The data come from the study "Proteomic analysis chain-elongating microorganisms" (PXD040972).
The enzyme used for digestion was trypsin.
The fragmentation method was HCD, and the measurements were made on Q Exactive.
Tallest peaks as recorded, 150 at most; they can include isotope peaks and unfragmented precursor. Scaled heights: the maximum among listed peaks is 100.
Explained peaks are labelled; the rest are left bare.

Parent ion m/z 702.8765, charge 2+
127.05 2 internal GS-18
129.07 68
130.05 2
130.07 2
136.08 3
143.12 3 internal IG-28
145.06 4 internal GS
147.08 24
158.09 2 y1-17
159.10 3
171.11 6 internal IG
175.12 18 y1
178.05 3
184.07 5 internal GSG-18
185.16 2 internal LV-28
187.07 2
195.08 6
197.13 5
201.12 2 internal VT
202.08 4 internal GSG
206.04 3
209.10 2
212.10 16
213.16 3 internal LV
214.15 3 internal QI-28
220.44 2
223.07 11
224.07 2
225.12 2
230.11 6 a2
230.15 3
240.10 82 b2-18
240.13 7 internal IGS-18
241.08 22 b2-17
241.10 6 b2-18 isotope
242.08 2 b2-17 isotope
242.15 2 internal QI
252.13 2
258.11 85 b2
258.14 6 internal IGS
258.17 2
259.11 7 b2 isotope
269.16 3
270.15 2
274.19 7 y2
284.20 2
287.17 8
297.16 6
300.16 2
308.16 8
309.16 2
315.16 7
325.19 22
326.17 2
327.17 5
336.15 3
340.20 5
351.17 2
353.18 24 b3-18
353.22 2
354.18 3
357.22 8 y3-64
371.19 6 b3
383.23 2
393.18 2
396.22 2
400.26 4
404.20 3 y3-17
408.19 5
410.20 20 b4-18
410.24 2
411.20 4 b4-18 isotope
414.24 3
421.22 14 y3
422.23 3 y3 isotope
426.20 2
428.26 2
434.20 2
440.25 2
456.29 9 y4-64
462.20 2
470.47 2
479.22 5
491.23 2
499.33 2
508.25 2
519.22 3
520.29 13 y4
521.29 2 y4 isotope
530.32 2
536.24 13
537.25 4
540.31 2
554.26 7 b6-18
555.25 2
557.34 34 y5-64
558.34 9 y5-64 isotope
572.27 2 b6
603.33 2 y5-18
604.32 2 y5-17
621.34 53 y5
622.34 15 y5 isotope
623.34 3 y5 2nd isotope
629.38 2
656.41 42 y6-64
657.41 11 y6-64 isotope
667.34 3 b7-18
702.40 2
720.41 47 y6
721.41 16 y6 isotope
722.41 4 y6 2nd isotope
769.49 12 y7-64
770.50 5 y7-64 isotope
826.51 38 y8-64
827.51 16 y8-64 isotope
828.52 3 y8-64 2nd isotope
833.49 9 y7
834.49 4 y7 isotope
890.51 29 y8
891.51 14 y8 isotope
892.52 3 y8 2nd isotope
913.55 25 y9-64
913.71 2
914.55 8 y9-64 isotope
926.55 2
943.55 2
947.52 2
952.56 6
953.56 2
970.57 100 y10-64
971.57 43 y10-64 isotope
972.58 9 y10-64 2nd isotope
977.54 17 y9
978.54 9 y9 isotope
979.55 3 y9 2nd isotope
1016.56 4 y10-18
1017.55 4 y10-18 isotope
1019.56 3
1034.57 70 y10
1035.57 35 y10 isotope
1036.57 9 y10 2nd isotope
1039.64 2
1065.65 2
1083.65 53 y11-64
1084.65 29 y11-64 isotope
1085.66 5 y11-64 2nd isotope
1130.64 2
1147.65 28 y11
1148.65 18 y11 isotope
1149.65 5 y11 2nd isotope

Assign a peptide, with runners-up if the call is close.
EQIGSGLVTVM[Oxidation]VR
Chance of being right: 0.99
Also possible: n/a